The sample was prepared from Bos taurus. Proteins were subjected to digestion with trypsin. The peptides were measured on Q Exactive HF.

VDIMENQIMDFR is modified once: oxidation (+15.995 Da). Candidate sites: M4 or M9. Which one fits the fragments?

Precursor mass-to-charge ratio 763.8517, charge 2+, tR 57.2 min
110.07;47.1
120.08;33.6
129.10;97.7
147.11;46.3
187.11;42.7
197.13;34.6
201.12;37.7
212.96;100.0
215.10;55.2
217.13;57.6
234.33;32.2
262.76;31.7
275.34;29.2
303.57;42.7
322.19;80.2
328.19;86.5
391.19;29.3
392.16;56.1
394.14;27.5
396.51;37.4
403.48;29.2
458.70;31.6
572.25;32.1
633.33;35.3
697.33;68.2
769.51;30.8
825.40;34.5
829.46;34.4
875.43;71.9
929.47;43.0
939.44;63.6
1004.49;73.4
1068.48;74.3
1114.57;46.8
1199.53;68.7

Site assignment: M9 (VDIMENQIM[Oxidation]DFR). There is a fit between y5 at 697.33, y7 at 939.44 and y8 at 1068.48 and M9, and none between y5 at 697.33, y7 at 939.44 and y8 at 1068.48 and M4.

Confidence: 0.99
Peaks accounted for: 120.08 Imm-F, 187.11 a2, 215.10 b2, 322.19 y2, 328.19 b3, 697.33 y5, 825.40 y6, 939.44 y7, 1004.49 y8-CH4SO, 1068.48 y8, 1199.53 y9